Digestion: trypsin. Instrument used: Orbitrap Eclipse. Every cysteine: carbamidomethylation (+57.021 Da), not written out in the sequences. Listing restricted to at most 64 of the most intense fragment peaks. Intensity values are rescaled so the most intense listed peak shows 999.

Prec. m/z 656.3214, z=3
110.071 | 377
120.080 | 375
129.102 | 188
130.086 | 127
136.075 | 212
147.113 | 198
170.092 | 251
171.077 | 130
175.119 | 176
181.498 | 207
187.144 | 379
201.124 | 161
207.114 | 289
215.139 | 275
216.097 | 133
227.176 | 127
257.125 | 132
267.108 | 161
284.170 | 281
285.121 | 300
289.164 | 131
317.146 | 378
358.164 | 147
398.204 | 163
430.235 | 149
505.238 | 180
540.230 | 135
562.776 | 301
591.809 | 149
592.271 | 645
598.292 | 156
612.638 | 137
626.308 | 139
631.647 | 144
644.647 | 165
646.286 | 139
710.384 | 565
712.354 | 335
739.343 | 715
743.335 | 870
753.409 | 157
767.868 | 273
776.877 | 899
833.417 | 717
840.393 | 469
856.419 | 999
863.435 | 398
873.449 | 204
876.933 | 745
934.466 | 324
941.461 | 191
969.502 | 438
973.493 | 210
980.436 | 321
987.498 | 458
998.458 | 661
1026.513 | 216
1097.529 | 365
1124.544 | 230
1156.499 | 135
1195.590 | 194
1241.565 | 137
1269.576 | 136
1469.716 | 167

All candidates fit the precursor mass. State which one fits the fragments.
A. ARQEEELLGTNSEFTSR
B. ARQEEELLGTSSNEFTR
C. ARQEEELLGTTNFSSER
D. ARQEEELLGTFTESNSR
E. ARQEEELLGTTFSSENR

Chosen: E (ARQEEELLGTTFSSENR).

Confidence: 0.99
Explained peaks: 175.119: y1; 289.164: y2; 505.238: y4; 592.271: y5; 739.343: y6; 840.393: y7; 998.458: y9; 743.335: b6; 856.419: b7; 969.502: b8; 1026.513: b9; 980.436: y9-H2O; 170.092: b3-NH3 2+; 120.080: immonium F
Looks chimeric with: GGTSIEDIAHNYPESIHK (3+), giving 147.113: y1; 216.097: b3; 284.170: y2; 710.384: y6; 873.449: y7; 987.498: y8; 1195.590: y10